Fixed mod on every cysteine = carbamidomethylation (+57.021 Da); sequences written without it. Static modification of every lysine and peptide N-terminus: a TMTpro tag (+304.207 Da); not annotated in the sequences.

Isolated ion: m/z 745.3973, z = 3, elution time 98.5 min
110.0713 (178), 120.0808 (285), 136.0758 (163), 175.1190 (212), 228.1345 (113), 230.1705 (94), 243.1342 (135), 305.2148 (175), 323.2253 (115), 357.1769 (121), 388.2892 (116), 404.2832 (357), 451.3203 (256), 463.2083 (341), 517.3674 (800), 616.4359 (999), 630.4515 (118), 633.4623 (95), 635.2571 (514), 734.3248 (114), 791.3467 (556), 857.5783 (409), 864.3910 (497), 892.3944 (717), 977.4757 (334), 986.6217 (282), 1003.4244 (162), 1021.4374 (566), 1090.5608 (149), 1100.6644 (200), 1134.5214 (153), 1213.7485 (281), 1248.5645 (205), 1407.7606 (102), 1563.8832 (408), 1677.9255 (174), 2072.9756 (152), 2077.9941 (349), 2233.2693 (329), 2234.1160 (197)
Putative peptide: VLVQLENLETGVGDQCR
Assignment confidence: very strong, 99%
Elemental formula: C88[13C]7H161N25[15N]2O32S | Monoisotopic mass: 2233.1697 Da | Error: +0.2 ppm | Species: Rattus norvegicus
Peaks accounted for:
y1	175.1190
y3	463.2083
y5	635.2571
y6	734.3248
y7	791.3467
y8	892.3944
y9	1021.4374
y10	1134.5214
y11	1248.5645
b1	404.2832
b2	517.3674
b3	616.4359
b5	857.5783
b6	986.6217
b7	1100.6644
b8	1213.7485
y9-H2O	1003.4244
internal VQ	228.1345
internal LE	243.1342
internal LEN	357.1769
intact tag	305.2148

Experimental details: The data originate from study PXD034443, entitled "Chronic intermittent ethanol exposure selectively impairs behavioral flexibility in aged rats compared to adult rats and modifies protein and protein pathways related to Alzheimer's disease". Biological source: Rattus norvegicus. Sample conditions: material: hippocampus; time: young adult (8 weeks old at start); tmt mix: ethanol gavage and water gavage rats; fraction: 1. The digesting enzyme was trypsin. Analysis was carried out on Q Exactive HF.